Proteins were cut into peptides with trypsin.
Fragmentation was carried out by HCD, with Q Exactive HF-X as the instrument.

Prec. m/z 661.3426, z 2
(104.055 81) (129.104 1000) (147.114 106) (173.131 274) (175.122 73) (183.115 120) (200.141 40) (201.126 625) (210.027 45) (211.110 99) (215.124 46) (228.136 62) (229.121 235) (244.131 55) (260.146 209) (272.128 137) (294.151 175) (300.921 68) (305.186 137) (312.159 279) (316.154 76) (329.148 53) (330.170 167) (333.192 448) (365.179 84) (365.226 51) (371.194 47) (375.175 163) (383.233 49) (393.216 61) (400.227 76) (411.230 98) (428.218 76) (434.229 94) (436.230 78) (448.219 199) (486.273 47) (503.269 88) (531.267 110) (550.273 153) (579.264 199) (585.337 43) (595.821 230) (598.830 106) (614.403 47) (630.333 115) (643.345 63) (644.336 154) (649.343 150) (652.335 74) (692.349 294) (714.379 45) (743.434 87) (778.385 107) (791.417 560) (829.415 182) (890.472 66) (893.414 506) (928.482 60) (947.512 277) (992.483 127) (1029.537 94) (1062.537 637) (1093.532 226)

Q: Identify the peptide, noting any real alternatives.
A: MKDGVVIMN(deam)ASR 99%

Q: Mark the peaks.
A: 104.055 M immonium; 175.122 y1; 260.146 b2; 272.128 internal DGV; 333.192 y3; 371.194 internal DGVV; 375.175 b3; 400.227 internal KDGV; 448.219 y4; 503.269 a5; 531.267 b5; 579.264 y5; 595.821 y11^2; 630.333 b6; 652.335 p-H2O^2; 692.349 y6; 791.417 y7; 947.512 y9; 1062.537 y10

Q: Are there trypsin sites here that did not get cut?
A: Yes; the enzyme missed 1, after K2.

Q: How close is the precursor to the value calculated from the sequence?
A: The calculated m/z equals 661.3338; accordingly, the error equals +13.3 ppm.

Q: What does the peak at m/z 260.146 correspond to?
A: The signal at m/z 260.146 is annotated b2: the first 2 residues (MK), charge 1+.